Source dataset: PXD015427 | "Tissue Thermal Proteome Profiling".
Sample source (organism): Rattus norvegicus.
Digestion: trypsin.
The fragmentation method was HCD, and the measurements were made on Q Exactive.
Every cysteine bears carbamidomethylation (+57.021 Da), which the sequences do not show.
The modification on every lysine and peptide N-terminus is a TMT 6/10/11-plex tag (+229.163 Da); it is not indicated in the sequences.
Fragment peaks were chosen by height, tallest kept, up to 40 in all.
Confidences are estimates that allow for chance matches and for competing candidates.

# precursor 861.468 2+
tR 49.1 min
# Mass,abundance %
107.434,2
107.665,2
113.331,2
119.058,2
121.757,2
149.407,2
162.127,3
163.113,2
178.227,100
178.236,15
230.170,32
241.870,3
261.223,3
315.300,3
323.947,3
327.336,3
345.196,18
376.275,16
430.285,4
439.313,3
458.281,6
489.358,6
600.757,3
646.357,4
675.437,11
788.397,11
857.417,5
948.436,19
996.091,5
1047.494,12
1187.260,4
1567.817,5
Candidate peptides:
1. DLSENCVWLK (99%)
Chemical formula: C71[13C]8H126N16[15N]2O22S
Theoretical neutral mass: 1720.9224 Da
Explained intensity: 44%
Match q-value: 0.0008
Order not shown by the fragments: S3-N5
Matched peaks: whole tag (230.170); b6 (948.436); b1 (345.196); y1 (376.275); b7 (1047.494); b5 (788.397); y3 (675.437); y2 (489.358); b2 (458.281); a2 (430.285)